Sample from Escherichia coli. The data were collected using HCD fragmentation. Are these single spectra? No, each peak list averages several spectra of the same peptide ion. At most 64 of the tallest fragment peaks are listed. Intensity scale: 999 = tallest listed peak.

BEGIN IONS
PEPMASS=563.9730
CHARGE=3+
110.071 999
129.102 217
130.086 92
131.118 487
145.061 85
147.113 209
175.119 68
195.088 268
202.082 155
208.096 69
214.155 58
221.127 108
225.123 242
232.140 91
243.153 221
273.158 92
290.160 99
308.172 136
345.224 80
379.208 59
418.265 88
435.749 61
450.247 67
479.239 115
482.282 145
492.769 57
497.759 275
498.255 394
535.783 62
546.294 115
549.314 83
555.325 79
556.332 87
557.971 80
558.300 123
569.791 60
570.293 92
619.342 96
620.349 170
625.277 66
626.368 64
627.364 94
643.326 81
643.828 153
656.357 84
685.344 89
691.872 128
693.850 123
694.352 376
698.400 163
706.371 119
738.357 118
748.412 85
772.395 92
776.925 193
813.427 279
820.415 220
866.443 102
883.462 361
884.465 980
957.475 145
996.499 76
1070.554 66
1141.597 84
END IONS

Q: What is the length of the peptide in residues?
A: It has 16 residues.

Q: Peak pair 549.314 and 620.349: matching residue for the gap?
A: A gap of 71.035 fits alanine (A), residue mass 71.037.

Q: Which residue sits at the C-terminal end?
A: Residue: arginine (R).

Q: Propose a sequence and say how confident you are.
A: HGIAAVALHNSHHIGR (99%)

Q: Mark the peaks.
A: 175.119 y1 | 232.140 y2 | 345.224 y3 | 482.282 y4 | 619.342 y5 | 706.371 y6 | 820.415 y7 | 957.475 y8 | 479.239 y8^2+ | 1070.554 y9 | 535.783 y9^2+ | 1141.597 y10 | 656.357 y12^2+ | 691.872 y13^2+ | 748.412 y14^2+ | 776.925 y15^2+ | 195.088 b2 | 308.172 b3 | 379.208 b4 | 450.247 b5 | 549.314 b6 | 620.349 b7 | 435.749 b9^2+ | 492.769 b10^2+ | 290.160 b3-H2O | 557.971 p-H2O^3+ | 558.300 p-NH3^3+ | 110.071 immonium H

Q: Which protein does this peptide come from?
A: Hydroxycarboxylate dehydrogenase B (hcxB, P30178), residues 108 to 123.